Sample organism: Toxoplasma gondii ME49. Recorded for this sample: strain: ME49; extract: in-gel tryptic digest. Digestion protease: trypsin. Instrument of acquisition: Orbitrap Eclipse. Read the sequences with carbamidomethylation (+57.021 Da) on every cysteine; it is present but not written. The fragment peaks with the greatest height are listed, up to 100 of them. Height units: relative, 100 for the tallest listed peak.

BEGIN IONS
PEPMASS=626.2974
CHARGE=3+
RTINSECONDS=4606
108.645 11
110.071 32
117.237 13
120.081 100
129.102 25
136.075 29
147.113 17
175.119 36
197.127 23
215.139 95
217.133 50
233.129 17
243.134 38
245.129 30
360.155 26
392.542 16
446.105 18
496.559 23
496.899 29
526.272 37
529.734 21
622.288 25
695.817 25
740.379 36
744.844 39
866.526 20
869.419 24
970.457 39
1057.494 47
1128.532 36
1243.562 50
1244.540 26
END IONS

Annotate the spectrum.
175.12  y1+
526.27  y4+
740.38  y6+
869.42  y7+
970.46  y8+
1057.49  y9+
1128.53  y10+
1243.56  y11+
622.29  y11++
695.82  y12++
243.13  b2+
744.84  b13++
215.14  a2+
217.13  internal-FP-CO
245.13  internal-FP
360.16  internal-PFD
110.07  imm(H)
120.08  imm(F)

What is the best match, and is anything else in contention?
EIFPFDASTEDVHVDR
Posterior probability: 99%